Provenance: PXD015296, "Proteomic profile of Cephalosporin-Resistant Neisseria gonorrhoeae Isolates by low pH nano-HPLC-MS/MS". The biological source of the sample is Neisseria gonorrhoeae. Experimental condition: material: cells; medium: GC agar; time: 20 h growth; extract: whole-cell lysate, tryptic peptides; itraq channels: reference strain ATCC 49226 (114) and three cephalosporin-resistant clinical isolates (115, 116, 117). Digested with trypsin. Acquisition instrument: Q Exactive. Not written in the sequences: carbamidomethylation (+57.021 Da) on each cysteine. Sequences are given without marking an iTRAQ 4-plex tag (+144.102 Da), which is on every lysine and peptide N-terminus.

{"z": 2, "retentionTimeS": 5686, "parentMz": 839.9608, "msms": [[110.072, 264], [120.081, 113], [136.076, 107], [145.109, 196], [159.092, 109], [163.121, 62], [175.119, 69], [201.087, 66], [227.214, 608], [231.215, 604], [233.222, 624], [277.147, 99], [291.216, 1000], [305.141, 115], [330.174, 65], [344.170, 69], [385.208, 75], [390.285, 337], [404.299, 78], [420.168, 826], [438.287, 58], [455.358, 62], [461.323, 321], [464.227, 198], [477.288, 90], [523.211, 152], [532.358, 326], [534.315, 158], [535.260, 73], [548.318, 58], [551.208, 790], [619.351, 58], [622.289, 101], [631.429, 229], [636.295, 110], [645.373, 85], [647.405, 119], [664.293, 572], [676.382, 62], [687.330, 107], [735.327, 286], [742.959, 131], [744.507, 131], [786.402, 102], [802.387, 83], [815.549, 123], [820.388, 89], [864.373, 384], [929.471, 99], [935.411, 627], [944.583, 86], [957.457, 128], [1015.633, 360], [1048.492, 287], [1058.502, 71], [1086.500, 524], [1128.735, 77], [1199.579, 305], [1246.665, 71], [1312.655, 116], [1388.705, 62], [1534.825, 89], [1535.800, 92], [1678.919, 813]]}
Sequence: CDMIAEAIVAAVK
Probability correct: 99%
Elemental formula: C67[13C]6H127N17[15N]2O21S2 | Error: +2.0 ppm | Bond coverage: 12 of 12 | From protein: Succinate--CoA ligase [ADP-forming] subunit beta (sucC, Q5F878) | Protein positions: 326-338 | Residues the ladder does not order: none
Assigned peaks: 291.22 -> y1; 420.17 -> b2; 1678.92 -> precursor; 551.21 -> b3; 935.41 -> b7; 664.29 -> b4; 864.37 -> b6; 1015.63 -> y9; 390.29 -> y2; 532.36 -> y4; 461.32 -> y3; 1048.49 -> b8; 735.33 -> b5; 631.43 -> y5; 145.11 -> intact tag; 523.21 -> a3; 744.51 -> y6; 815.55 -> y7; 305.14 -> b1; 636.30 -> a4; 277.15 -> a1; 944.58 -> y8; 385.21 -> int(IAEA); 201.09 -> int(AE); 1388.71 -> b12